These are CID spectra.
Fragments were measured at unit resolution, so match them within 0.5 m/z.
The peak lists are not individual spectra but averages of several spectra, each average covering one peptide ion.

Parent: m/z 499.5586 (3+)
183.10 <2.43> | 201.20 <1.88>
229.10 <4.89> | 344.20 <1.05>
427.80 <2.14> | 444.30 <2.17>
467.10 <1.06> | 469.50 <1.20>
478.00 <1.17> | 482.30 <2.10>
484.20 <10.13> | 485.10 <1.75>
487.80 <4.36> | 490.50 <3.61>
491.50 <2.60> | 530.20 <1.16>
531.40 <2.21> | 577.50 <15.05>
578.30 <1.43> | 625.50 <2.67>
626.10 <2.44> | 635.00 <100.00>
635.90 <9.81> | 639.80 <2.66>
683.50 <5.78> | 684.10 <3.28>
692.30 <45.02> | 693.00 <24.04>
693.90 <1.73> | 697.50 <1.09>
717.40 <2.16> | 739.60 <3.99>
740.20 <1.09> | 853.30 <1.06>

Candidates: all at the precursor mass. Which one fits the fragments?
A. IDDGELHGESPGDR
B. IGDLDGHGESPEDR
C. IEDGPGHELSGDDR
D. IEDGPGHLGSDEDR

Answer: A
Count of matched b and y ions: 11 for A, 2 for B, 1 for C and 2 for D.

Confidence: 0.99
Identified fragments: 229.10 (b2), 427.80 (y8++), 444.30 (y4), 484.20 (y9++ or b9++), 531.40 (y5), 577.50 (y11++), 635.00 (y12++), 683.50 (y13-H2O++), 692.30 (y13++), 717.40 (y7)